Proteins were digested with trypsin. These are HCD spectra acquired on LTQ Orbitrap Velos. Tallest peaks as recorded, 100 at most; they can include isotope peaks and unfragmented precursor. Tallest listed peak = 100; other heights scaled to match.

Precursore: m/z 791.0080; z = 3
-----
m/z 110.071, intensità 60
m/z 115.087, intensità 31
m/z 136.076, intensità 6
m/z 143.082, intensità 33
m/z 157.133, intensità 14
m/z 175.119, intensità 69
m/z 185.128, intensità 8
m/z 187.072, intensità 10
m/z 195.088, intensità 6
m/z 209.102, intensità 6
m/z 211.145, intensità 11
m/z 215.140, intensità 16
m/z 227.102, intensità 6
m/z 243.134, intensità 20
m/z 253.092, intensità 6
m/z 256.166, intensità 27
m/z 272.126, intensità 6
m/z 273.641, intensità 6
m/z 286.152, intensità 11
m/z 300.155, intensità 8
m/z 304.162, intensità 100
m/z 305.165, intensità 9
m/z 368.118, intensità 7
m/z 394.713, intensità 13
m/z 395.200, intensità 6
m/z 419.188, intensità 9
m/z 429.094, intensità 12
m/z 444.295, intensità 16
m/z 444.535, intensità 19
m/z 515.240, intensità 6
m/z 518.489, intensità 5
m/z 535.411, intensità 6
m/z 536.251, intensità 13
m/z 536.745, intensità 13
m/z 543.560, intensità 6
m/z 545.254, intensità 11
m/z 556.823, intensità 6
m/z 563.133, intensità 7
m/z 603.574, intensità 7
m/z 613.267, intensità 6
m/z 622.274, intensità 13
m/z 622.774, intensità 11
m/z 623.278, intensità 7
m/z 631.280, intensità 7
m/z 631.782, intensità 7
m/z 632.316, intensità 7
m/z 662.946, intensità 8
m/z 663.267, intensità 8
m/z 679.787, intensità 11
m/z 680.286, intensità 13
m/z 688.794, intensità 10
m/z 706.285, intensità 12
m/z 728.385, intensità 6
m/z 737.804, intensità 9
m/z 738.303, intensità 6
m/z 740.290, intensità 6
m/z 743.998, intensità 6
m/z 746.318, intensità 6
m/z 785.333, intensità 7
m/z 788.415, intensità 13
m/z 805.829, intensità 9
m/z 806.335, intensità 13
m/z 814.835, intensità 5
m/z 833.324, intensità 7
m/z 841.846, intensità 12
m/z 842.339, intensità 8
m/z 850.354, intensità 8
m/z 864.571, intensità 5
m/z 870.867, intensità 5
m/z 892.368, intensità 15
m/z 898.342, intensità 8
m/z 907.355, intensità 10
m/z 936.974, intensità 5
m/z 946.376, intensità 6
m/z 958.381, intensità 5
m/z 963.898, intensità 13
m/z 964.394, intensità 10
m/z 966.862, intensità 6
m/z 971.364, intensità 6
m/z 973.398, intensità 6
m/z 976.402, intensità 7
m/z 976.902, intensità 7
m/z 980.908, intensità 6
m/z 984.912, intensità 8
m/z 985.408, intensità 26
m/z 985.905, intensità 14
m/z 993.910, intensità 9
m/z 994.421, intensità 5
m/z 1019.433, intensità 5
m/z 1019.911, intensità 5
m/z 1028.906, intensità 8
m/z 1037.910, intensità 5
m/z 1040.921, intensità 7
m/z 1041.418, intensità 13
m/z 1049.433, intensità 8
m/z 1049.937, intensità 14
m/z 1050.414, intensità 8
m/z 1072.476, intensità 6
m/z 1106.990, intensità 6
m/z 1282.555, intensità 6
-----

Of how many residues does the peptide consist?
Length: 22 residues.

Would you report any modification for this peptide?
Nope.

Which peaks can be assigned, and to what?
| m/z | ion |
|---|---|
| 304.162 | y2 |
| 175.119 | y1 |
| 110.071 | imm(H) |
| 143.082 | b2 |
| 115.087 | a2 |
| 256.166 | b3 |
| 985.408 | y18-NH3++ |
| 243.134 | internal-LE |
| 215.140 | internal-LE-CO |
| 892.368 | y16-NH3++ |
| 1049.937 | y19-H2O++ isotope |
| 157.133 | internal-AL-CO |
| 985.905 | y18-NH3++ isotope |
| 622.274 | y11-H2O++ |
| 536.251 | y9-H2O++ |
| 536.745 | y9-NH3++ |
| 680.286 | y12-NH3++ |
| 394.713 | y6++ |
| 788.415 | y6 |
| 806.335 | y14-H2O++ isotope |
| 706.285 | b14++ |
| 841.846 | y15-NH3++ |
| 679.787 | y12-H2O++ |
| 545.254 | y9++ |
| 622.774 | y11-H2O++ isotope |
| 286.152 | y2-H2O |
| 187.072 | internal-EG |
| 688.794 | y12++ |
| 419.188 | y3 |
| 305.165 | y2 isotope |
| 805.829 | y14-H2O++ |
| 993.910 | y18++ |
| 1049.433 | y19-H2O++ |
| 185.128 | internal-AL |
| 300.155 | internal-LEG |
| 984.912 | y18-H2O++ |
| 850.354 | y15++ |
| 631.782 | y11++ isotope |
| 623.278 | y11-H2O++ 2nd isotope |
| 631.280 | y11++ |
| 368.118 | internal-HDD |
| 632.316 | y5 |
| 785.333 | parent-NH3+++ |
| 209.102 | internal-AH |
| 253.092 | internal-HD |
| 1072.476 | y9-NH3 |
| 814.835 | y14++ |

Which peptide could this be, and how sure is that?
AALEGETAHDDGDEGDRGRDER
P(correct): 0.99

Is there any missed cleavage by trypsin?
Yes, 2: after R17 and R19.

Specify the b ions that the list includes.
b2, b3 and b14.